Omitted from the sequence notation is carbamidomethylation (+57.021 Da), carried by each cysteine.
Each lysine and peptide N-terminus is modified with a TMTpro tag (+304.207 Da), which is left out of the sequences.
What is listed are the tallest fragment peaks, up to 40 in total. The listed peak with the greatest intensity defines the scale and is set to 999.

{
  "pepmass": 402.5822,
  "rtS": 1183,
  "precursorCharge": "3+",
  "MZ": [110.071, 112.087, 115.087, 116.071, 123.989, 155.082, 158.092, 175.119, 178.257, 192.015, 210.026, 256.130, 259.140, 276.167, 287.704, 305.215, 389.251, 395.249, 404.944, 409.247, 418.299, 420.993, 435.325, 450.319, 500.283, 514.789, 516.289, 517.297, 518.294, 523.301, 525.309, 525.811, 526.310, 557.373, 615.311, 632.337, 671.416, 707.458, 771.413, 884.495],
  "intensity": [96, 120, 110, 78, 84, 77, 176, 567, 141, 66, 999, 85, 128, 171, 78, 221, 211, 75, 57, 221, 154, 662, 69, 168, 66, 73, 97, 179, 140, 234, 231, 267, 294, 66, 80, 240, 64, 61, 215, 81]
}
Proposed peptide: LRNEITR (secure)
Modifications: only the fixed ones
Chemical formula: C45[13C]7H93N15[15N]2O15
Theoretical neutral mass: 1204.7213 Da
Bonds covered: 6 of 6
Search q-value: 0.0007
Protein: Cullin-associated NEDD8-dissociated protein 2 (Cand2, Q6ZQ73)
Residues whose order the peaks leave open: none
Interpreted peaks: 112.087 imm. R-NH3, 158.092 y_1-NH3, 175.119 y_1, 259.140 y_2-NH3, 276.167 y_2, 287.704 b_2++, 305.215 intact tag, 389.251 y_3, 409.247 b_4++, 418.299 b_1, 500.283 y_4-H2O, 518.294 y_4, 557.373 b_2-NH3, 615.311 y_5-NH3, 632.337 y_5, 671.416 b_3-NH3, 771.413 y_6-NH3

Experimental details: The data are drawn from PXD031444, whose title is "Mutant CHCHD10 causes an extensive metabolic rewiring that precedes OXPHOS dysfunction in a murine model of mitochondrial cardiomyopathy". Sample species: Mus musculus. Digestion enzyme: trypsin. Precursors were fragmented using HCD; instrument: Orbitrap Fusion Lumos.